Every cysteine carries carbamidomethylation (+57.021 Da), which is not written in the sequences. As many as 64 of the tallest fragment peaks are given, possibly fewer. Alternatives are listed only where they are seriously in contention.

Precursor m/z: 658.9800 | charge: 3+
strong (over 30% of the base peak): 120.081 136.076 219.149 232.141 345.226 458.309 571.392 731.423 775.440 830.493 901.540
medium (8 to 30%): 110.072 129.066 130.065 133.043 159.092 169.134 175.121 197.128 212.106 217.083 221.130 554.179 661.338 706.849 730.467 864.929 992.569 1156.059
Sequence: EQPDSDWSEAVCLLIGR
Estimated probability: 99%
Runners-up: none
Molecular formula: C84H131N23O30S
Precursor error: +1.5 ppm
Cleavages seen: 8 of 16
Observed mass: 1973.918 Da
Order not fixed by the main ion series: E1-E9
Annotated peaks: 133.043 C(cam) immonium, 159.092 W immonium, 175.121 y1, 217.083 internal SE, 232.141 y2, 345.226 y3, 458.309 y4, 571.392 y5, 731.423 y6, 830.493 y7, 901.540 y8

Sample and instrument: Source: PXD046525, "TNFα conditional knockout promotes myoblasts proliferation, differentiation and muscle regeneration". Source species: Mus musculus. Conditions of this sample: material: primary myoblasts; genotype: floxed control (Tnf flox); time: 2 days differentiation; extract: nuclear protein fraction. Proteins were proteolysed with trypsin. Instrument used: Orbitrap Exploris 480. Fragmentation used: HCD.